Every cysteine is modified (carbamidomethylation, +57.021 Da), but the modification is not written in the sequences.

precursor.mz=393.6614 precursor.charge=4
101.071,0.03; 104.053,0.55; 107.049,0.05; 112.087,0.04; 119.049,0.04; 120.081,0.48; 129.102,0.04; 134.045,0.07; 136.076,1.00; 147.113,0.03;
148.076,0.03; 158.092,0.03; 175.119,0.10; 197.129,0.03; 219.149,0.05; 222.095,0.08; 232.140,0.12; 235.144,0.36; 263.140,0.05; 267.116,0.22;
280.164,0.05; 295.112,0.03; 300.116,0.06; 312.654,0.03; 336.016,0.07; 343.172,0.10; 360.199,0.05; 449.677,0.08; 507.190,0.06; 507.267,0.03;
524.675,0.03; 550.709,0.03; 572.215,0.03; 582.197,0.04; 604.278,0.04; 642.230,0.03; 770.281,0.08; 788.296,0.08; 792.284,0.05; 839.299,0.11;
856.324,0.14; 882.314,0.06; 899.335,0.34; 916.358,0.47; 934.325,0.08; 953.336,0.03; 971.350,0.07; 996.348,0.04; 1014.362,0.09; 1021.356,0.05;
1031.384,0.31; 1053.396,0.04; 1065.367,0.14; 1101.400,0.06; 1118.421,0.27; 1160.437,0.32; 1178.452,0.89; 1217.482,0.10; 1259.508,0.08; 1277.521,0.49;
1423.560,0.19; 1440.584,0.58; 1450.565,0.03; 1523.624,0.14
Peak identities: 101.071 (imm. Q); 104.053 (imm. M); 112.087 (imm. R-NH3); 120.081 (imm. F); 136.076 (imm. Y); 158.092 (y1-NH3); 175.119 (y1); 232.140 (y2); 235.144 (internal-YV-CO); 263.140 (internal-YV); 267.116 (a2); 295.112 (b2); 343.172 (y3-NH3); 360.199 (y3); 449.677 (y7-H2O++); 507.190 (y8-H2O++); 507.267 (y4); 604.278 (y5-NH3); 788.296 (y6); 899.335 (y7-NH3); 916.358 (y7); 1014.362 (y8-NH3); 1031.384 (y8); 1065.367 (b8); 1160.437 (y9-H2O); 1178.452 (y9); 1259.508 (y10-H2O); 1277.521 (y10); 1423.560 (y11-NH3); 1440.584 (y11)
Possible peptides:
1) MYVFDQENFQGR and a calcium ion in place of two protons (+37.947 Da), position not fixed by the fragments (90%)
Observed mass: 1570.616 Da

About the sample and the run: Source species: Danio rerio. Proteins were subjected to digestion with trypsin. Instrument = Q Exactive. Multiply charged fragments may be listed at their singly charged m/z, since the data were charge-deconvoluted.